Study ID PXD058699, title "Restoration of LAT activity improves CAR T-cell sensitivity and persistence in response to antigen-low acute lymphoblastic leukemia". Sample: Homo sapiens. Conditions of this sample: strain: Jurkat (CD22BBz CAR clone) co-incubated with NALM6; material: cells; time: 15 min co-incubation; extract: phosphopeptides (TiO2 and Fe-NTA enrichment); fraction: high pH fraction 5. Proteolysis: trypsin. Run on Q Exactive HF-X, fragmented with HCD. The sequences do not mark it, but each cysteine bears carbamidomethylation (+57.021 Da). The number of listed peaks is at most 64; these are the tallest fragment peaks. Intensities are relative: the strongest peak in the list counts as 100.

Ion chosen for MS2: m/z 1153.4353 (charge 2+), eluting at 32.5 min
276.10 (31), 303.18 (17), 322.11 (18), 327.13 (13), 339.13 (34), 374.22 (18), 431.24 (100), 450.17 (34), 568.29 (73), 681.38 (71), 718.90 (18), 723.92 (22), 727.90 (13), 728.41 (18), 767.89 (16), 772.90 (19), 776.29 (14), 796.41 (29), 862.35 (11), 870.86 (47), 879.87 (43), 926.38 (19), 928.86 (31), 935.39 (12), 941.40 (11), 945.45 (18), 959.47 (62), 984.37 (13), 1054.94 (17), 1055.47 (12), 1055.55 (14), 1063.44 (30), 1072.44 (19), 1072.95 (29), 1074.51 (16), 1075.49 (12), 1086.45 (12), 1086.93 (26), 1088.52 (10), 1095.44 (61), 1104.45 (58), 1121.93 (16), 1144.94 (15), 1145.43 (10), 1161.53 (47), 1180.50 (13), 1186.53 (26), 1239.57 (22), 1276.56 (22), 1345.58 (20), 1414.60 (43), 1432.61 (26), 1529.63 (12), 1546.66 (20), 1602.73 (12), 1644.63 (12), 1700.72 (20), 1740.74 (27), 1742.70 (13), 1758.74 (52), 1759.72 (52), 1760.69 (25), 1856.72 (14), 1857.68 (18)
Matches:
#1 SSM(+15.99)QPDNSS(+79.97)DSDYDLHGAQR [0.95]
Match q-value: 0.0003 | Organism: Homo sapiens | Precursor neutral mass: 2304.856 Da
Fragment assignments:
- 276.10: internal M(+15.99)Q
- 303.18: y2
- 322.11: b3
- 327.13: internal PDN
- 374.22: y3
- 431.24: y4
- 450.17: b4
- 568.29: y5
- 681.38: y6
- 776.29: b7
- 796.41: y7
- 879.87: y16-H3PO4++
- 928.86: y16++
- 959.47: y8
- 984.37: y17-NH3++
- 1074.51: y9
- 1104.45: prec-H3PO4++
- 1161.53: y10
- 1276.56: y11
- 1345.58: y12-H3PO4
- 1432.61: y13-H3PO4
- 1546.66: y14-H3PO4
- 1644.63: y14
- 1758.74: y16-H3PO4
- 1856.72: y16